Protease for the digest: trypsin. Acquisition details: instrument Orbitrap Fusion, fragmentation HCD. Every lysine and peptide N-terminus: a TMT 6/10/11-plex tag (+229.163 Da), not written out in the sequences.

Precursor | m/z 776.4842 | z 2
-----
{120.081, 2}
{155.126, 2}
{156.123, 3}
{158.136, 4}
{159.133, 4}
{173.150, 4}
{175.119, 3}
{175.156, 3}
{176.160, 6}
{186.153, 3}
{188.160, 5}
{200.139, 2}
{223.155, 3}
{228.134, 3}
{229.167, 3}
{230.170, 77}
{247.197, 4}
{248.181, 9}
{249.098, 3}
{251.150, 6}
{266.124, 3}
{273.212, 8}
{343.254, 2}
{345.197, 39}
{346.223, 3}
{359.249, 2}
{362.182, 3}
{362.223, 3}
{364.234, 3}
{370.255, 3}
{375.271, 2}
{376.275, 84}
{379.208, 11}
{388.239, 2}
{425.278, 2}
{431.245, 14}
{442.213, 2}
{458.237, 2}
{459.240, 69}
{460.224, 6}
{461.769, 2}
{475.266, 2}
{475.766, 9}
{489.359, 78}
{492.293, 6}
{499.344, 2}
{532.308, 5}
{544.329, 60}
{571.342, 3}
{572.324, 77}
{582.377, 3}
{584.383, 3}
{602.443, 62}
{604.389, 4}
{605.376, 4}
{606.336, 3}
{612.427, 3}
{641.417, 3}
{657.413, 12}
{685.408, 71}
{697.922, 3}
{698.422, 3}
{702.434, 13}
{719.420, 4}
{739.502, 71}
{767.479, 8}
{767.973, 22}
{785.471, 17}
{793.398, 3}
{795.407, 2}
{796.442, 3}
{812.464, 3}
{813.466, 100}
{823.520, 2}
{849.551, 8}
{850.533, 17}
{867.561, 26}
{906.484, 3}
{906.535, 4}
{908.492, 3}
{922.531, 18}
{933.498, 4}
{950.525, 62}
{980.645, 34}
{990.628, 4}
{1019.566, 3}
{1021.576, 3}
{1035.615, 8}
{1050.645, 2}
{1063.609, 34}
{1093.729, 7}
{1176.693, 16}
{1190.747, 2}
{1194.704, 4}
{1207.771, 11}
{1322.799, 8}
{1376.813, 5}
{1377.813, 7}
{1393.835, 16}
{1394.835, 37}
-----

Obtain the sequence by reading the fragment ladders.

The precursor at m/z 776.4842 with charge 2+ has a neutral mass of 1550.954 Da.

Reading the y ions from the C-terminus, with water plus a proton (19.018) as the start:
y1 376.275: +357.257 = K(+229.16)
y2 489.359: +113.084 = L/I
y3 602.443: +113.084 = L/I
y4 739.502: +137.059 = H
y5 867.561: +128.059 = Q
y6 980.645: +113.084 = L/I
y7 1093.729: +113.084 = L/I
y8 1207.771: +114.042 = N
From the end of the y ladder to the whole peptide (MH+): 344.19 = D with the terminal +229.16

b series | from N-terminus | start H+ (1.007):
b1 345.197: +344.190 = D with the terminal +229.16
b2 459.240: +114.043 = N
b3 572.324: +113.084 = L/I
b4 685.408: +113.084 = L/I
b5 813.466: +128.058 = Q
b6 950.525: +137.059 = H
b7 1063.609: +113.084 = L/I
b8 1176.693: +113.084 = L/I
Remaining mass between the last b ion and MH+ - H2O: 357.26 = K(+229.16)

The matched peptide reads DNILQHLLK and has a calculated mass of 1550.955 Da. Telling L from I takes more than these masses.

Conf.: 99%
Peaks accounted for: 376.275 (y1) | 489.359 (y2) | 602.443 (y3) | 739.502 (y4) | 370.255 (y4^2) | 867.561 (y5) | 980.645 (y6) | 1093.729 (y7) | 1207.771 (y8) | 604.389 (y8^2) | 345.197 (b1) | 459.240 (b2) | 572.324 (b3) | 685.408 (b4) | 813.466 (b5) | 950.525 (b6) | 475.766 (b6^2) | 1063.609 (b7) | 532.308 (b7^2) | 1176.693 (b8) | 359.249 (y1-NH3) | 850.533 (y5-NH3) | 1190.747 (y8-NH3) | 442.213 (b2-NH3) | 796.442 (b5-NH3) | 933.498 (b6-NH3) | 431.245 (a2) | 544.329 (a3) | 657.413 (a4) | 785.471 (a5) | 922.531 (a6) | 1035.615 (a7) | 767.479 (parent-H2O^2) | 767.973 (parent-NH3^2) | 200.139 (internal NI-CO) | 223.155 (internal HL-CO) | 228.134 (internal NI) | 251.150 (internal HL) | 266.124 (internal QH) | 364.234 (internal HLL) | 379.208 (internal LQH) | 492.293 (internal ILQH) | 230.170 (tag ion)